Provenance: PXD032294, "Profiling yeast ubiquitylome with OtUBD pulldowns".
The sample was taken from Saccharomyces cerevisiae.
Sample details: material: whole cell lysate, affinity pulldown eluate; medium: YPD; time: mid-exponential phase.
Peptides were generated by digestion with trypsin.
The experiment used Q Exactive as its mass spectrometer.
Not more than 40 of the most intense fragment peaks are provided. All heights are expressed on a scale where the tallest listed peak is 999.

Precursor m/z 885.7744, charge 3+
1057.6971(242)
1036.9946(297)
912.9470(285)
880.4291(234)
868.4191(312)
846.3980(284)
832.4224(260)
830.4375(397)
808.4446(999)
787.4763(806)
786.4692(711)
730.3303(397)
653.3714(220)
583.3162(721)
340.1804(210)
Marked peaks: 832.42: y7 | 1036.99: y18^2 | 583.32: b5
Peptide call: RPTLDQTEAERGNQLNANTELER [60%]